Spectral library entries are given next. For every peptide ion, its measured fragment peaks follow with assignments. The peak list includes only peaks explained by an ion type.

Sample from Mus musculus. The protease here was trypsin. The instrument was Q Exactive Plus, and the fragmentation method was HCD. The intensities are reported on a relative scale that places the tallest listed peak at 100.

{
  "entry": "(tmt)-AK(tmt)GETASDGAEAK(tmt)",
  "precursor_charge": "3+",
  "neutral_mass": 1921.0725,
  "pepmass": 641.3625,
  "peaks": [[230.170, 100, "cleaved tag"], [273.211, 6, "a1"], [301.206, 10, "b1"], [329.735, 5, "b2(2+)"], [358.246, 4, "b3(2+)"], [376.275, 35, "y1"], [422.767, 36, "b4(2+)"], [447.312, 40, "y2"], [473.292, 24, "b5(2+)"], [508.810, 24, "b6(2+)"], [552.326, 15, "b7(2+)"], [576.354, 21, "y3"], [600.835, 8, "b8-H2O(2+)"], [609.839, 80, "b8(2+)"], [635.360, 19, "p-H2O(3+)"], [638.349, 25, "b9(2+)"], [647.390, 7, "y4"], [673.868, 15, "b10(2+)"], [704.412, 44, "y5"], [738.388, 17, "b11(2+)"], [773.908, 5, "b12(2+)"], [811.441, 4, "y12(2+)"], [819.439, 12, "y6"], [844.529, 4, "b4"], [906.471, 13, "y7"], [977.507, 6, "y8"], [1060.548, 7, "y9-H2O"], [1078.550, 4, "y9"], [1218.674, 6, "b8"]]
}
Reliability: 0.99

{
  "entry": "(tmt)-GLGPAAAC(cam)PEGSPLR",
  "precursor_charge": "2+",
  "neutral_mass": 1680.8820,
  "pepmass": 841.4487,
  "peaks": [[133.043, 4, "imm(C(cam))"], [158.092, 10, "y1-NH3"], [175.118, 43, "y1"], [183.149, 9, "internal PL-CO"], [211.144, 10, "internal PL"], [227.102, 3, "internal PE"], [230.169, 100, "cleaved tag"], [259.196, 17, "a1"], [271.175, 3, "y2-NH3"], [287.191, 58, "b1"], [368.228, 25, "y3-NH3"], [372.280, 36, "a2"], [385.255, 8, "y3"], [400.274, 35, "b2"], [449.702, 6, "y8-NH3(2+)"], [457.295, 31, "b3"], [529.308, 35, "y5"], [597.388, 7, "a5"], [625.385, 20, "b5"], [696.423, 19, "b6"], [738.376, 6, "y7-NH3"], [755.398, 14, "y7"], [767.459, 21, "b7"], [832.440, 9, "p-H2O(2+)"], [899.488, 3, "a8"], [915.428, 12, "y8"], [927.488, 18, "b8"], [986.468, 10, "y9"], [1057.505, 9, "y10"], [1153.581, 7, "b10"], [1225.593, 14, "y12"], [1282.613, 23, "y13"], [1297.637, 4, "b12"], [1395.695, 8, "y14"]]
}
Reliability: 0.99

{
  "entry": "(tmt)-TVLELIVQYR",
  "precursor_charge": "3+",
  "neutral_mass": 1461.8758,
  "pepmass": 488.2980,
  "peaks": [[101.071, 3, "imm(Q)"], [102.055, 12, "imm(E)"], [136.075, 8, "imm(Y)"], [158.092, 13, "y1-NH3"], [175.118, 26, "y1"], [185.164, 8, "internal VL-CO"], [199.180, 9, "internal LI-CO"], [213.159, 3, "internal VL"], [215.139, 4, "internal LE-CO"], [227.175, 3, "internal LI"], [228.134, 11, "internal VQ"], [230.169, 13, "cleaved tag"], [243.133, 3, "internal LE"], [283.157, 2, "y4(2+)"], [303.222, 4, "a1"], [321.155, 16, "y2-NH3"], [331.217, 22, "b1"], [338.181, 16, "y2"], [341.218, 3, "internal IVQ"], [402.290, 10, "a2"], [412.274, 5, "b2-H2O"], [430.285, 58, "b2"], [448.229, 3, "y3-H2O"], [449.212, 9, "y3-NH3"], [466.239, 30, "y3"], [515.374, 7, "a3"], [543.369, 48, "b3"], [548.281, 4, "y4-NH3"], [565.308, 72, "y4"], [644.415, 14, "a4"], [672.410, 100, "b4"], [678.391, 34, "y5"], [757.500, 5, "a5"], [785.494, 28, "b5"], [791.476, 10, "y6"], [902.504, 2, "y7-H2O"], [920.515, 3, "y7"]]
}
Reliability: 0.99